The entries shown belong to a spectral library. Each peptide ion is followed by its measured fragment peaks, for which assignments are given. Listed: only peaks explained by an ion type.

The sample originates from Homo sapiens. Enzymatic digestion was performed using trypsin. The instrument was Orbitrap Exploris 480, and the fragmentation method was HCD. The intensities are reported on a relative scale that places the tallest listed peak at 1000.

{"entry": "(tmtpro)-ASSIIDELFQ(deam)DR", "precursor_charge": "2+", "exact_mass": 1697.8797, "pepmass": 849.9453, "data": [[808.381, 1000, "y6"], [175.119, 781, "y1"], [290.145, 664, "y2"], [891.509, 412, "b6"], [1020.551, 383, "b7"], [663.398, 327, "b4"], [376.251, 287, "b1"], [120.080, 286, "Imm-F"], [272.135, 275, "y2-H2O"], [679.339, 260, "y5"], [1323.638, 226, "y11"], [550.315, 210, "b3"], [1133.635, 193, "b8"], [776.482, 175, "b5"], [273.119, 139, "y2-NH3"], [305.214, 138, "intact tag"], [158.092, 124, "y1-NH3"], [1036.492, 122, "y8"], [923.407, 119, "y7"], [348.256, 104, "a1"], [463.282, 96, "b2"], [1236.608, 91, "y10"], [566.256, 90, "y4"], [790.372, 89, "y6-H2O"], [635.403, 81, "a4"], [1149.577, 79, "y9"], [358.160, 74, "IDE internal"], [419.187, 71, "y3"], [840.938, 63, "prec-H2O²⁺"], [112.087, 62, "Imm-R-NH3"], [245.076, 62, "DE internal"], [229.118, 61, "ID internal"], [1409.746, 61, "b10"], [645.389, 56, "b4-H2O"], [157.108, 53, "y1-H2O"], [549.230, 49, "y4-NH3"], [402.161, 48, "y3-NH3"], [532.304, 48, "b3-H2O"]]}
Match confidence: 99%